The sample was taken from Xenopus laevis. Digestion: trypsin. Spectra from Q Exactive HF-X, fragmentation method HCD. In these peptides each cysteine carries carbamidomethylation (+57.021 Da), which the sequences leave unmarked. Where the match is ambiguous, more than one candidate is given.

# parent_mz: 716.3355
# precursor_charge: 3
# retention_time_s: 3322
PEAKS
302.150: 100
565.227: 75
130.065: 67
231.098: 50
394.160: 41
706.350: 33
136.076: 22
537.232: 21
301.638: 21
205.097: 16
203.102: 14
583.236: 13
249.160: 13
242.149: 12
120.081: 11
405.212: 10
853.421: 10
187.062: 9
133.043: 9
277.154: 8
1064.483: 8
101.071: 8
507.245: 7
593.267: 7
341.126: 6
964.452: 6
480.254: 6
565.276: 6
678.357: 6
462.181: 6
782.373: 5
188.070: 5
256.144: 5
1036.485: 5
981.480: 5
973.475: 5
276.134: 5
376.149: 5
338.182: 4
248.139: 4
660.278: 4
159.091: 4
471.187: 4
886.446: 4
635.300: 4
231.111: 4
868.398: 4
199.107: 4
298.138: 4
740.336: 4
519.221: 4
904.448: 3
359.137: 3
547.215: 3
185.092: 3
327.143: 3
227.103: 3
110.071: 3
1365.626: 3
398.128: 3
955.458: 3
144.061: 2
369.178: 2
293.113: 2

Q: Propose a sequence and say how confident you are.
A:
- TEYIQFPEAASHLPTCPW: 99%

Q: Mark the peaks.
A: y2 302.150, b2 231.098, b3 394.160, immonium Y 136.076, y1 205.097, a2 203.102, immonium F 120.081, internal-YIQ 405.212, immonium C(cam) 133.043, immonium Q 101.071, b4 507.245, internal-PEAASH 593.267, internal-PTC-H2O 341.126, y3 462.181, b6 782.373, b3-H2O 376.149, internal-SHL 338.182, y5 660.278, immonium W 159.091, b5 635.300, internal-PEA 298.138, internal-PTC 359.137, immonium H 110.071, y12 1365.626, internal-PEAA 369.178

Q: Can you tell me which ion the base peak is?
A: You are looking at y2 at m/z 302.150, which corresponds to the last 2 residues (PW), charge 1+.

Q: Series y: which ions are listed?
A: y1, y2, y3, y5 and y12.

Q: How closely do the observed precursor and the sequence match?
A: The m/z calculates to 716.3349, so the error is +0.8 ppm.

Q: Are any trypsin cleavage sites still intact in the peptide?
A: None were missed.